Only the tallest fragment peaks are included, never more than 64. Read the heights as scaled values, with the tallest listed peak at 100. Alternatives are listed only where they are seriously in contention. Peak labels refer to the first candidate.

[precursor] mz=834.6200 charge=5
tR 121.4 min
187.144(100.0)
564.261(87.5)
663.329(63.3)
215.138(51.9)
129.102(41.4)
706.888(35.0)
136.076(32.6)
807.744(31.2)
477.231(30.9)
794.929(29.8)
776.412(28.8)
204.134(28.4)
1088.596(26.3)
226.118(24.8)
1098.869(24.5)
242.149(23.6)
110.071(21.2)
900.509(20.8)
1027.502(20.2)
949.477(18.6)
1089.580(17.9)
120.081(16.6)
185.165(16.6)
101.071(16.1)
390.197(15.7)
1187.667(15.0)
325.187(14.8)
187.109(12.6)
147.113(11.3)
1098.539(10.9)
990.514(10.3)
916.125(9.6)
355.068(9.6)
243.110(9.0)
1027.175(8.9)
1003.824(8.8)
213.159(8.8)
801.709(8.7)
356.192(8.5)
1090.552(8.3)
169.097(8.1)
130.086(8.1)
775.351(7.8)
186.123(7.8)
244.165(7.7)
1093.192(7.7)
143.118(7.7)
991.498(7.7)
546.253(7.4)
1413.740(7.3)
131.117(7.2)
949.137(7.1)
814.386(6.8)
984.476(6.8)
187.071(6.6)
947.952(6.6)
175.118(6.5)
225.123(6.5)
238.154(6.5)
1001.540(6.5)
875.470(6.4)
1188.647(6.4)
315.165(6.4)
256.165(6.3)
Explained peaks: 147.113: y1+; 204.134: y2+; 390.197: y4+; 477.231: y5+; 564.261: y6+; 663.329: y7+; 776.412: y8+; 990.514: y10+; 1089.580: y11+; 215.138: b2+; 949.477: b24+++; 1003.824: b25+++; 1027.502: b26+++; 1098.869: b28+++; 129.102: y1-H2O+; 130.086: y1-NH3+; 186.123: y2-H2O+; 187.109: y2-NH3+; 315.165: y3-H2O+; 546.253: y6-H2O+; 187.144: a2+; 185.165: int(VL-CO); 187.071: int(GE); 213.159: int(VL); 242.149: int(IQ); 101.071: imm. Q; 110.071: imm. H; 120.081: imm. F; 136.076: imm. Y
Likeliest peptide: TIIQN[Deamidated]PTDQQKKDHEKAEFEVHEVYAVDVLVSSGEGK
Chance of being right: 20%
Runners-up: TIIQ[Deamidated]NPTDQQKKDHEKAEFEVHEVYAVDVLVSSGEGK, probability 20%; TIIQNPTDQ[Deamidated]QKKDHEKAEFEVHEVYAVDVLVSSGEGK, probability 15%; TIIQNPTDQQ[Deamidated]KKDHEKAEFEVHEVYAVDVLVSSGEGK, probability 15%
Positional isomers that this scan does not fully resolve.
Measured neutral mass: 4168.064 Da

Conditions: Derived from Homo sapiens. enzyme=trypsin. Fragmentation technique: HCD.